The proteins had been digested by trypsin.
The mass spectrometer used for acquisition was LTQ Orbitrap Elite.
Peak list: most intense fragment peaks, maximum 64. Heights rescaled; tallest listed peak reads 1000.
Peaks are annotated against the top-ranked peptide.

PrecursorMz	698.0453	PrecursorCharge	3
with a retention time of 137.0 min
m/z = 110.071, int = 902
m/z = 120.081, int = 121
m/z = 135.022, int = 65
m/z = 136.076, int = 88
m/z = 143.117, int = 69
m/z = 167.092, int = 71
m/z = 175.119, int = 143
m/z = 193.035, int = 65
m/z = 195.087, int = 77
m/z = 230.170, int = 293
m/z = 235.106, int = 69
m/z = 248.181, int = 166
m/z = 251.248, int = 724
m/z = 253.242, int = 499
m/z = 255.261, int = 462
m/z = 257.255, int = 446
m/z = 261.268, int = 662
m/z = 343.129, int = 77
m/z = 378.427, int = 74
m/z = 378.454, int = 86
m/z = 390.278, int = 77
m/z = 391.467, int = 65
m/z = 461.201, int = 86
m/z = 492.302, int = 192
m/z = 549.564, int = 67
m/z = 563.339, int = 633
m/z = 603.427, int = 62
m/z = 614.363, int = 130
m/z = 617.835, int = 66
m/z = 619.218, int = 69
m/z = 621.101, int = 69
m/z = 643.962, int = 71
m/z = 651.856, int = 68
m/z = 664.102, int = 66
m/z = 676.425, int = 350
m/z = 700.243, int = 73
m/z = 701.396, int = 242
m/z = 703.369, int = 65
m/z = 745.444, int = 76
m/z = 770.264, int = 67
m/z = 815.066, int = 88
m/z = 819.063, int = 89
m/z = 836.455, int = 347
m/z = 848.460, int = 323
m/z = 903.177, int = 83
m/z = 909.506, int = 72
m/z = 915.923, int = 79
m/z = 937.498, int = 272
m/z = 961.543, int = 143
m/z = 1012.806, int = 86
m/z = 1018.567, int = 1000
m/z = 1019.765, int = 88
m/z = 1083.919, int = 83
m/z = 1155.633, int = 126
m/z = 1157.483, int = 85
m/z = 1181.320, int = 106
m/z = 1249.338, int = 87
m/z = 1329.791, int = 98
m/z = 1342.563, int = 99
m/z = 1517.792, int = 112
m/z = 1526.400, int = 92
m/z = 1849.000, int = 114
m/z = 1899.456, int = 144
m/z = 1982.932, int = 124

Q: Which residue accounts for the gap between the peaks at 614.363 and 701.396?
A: The distance between the peaks is 87.033, which fits the residue mass of serine (S), 87.032.

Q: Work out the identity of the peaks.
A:
- y1, 175.119
- y6, 614.363
- y7, 701.396
- y8, 848.460
- y9, 961.543
- y10, 1018.567
- y11, 1155.633
- b2, 492.302
- b3, 563.339
- b4, 676.425
- b5, 836.455
- b6, 937.498
- b12-H2O, 1517.792
- a6, 909.506
- internal-HG-CO, 167.092
- internal-HG, 195.087
- internal-YA, 235.106
- H immonium, 110.071
- F immonium, 120.081
- Y immonium, 136.076
- intact tag, 230.170

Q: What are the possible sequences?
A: (tmt)-VYAIC(cam)THGIFSGPAITR
Reliability: 99%

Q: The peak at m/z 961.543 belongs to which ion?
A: You are looking at y9 at m/z 961.543, which corresponds to the last 9 residues (IFSGPAITR), charge 1+.

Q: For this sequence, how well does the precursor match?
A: theoretical_mz=698.0452; error=+0.1 ppm.

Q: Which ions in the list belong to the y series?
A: y1, y6, y7, y8, y9, y10 and y11.

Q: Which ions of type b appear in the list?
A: b2, b3, b4, b5 and b6.